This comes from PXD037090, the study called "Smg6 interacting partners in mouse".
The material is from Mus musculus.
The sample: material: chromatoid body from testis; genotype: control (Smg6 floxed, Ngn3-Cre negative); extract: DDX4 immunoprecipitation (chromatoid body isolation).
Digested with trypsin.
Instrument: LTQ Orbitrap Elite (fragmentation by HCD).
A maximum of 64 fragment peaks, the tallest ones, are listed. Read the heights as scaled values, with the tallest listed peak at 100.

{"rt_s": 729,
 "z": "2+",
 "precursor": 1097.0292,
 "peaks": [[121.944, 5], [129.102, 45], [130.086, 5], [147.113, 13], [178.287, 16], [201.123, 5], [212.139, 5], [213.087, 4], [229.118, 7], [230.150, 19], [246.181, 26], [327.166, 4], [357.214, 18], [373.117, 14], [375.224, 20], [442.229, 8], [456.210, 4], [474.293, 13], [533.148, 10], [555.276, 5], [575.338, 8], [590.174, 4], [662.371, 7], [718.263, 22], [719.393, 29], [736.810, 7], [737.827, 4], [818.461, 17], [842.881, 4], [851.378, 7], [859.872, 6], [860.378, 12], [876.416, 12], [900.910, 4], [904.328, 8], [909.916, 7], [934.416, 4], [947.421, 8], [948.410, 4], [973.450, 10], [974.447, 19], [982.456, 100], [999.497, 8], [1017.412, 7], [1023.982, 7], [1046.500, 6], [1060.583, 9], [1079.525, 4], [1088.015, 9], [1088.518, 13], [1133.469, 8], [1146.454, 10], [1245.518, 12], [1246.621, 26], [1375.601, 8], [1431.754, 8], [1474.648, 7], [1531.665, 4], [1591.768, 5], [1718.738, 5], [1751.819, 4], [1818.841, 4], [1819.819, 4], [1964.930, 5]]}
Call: TKPDC[Carbamidomethyl]C[Carbamidomethyl]GKGELEVGSTVEVK (almost certain)
Modifications: carbamidomethylation on C5 and carbamidomethylation on C6
Formula: C90H153N25O34S2
Mass error: -0.7 ppm
Explained intensity: 78%
Backbone bonds with an ion: 14 of 19
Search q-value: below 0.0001
Organism: Mus musculus
Precursor neutral mass: 2192.044 Da
Residues whose order the peaks leave open: P3-D4, G7-K8, G9-E10, L11-E12
Peak annotations: {"y1-H2O+": 129.102, "y1-NH3+": 130.086, "y1+": 147.113, "internal TV": 201.123, "b2-H2O+": 212.139, "internal PD": 213.087, "internal EV": 229.118, "b2+": 230.150, "y2+": 246.181, "y3-H2O+": 357.214, "internal PDC[Carbamidomethyl]": 373.117, "y3+": 375.224, "b4+": 442.229, "y4+": 474.293, "internal PDC[Carbamidomethyl]C[Carbamidomethyl]": 533.148, "y5+": 575.338, "y6+": 662.371, "internal PDC[Carbamidomethyl]C[Carbamidomethyl]GK": 718.263, "y7+": 719.393, "b13++": 737.827, "y8+": 818.461, "b16-H2O++": 851.378, "b16++": 860.378, "y16++": 876.416, "b17-H2O++": 900.910, "b17++": 909.916, "b8+": 947.421, "y18-H2O++": 973.450, "b18++": 974.447, "y18++": 982.456, "b19++": 1023.982, "y19++": 1046.500, "y10+": 1060.583, "p-H2O++": 1088.015, "p-NH3++": 1088.518, "b10+": 1133.469, "b12+": 1375.601, "y14+": 1431.754, "b13+": 1474.648, "b14+": 1531.665, "y16+": 1751.819, "b17+": 1818.841}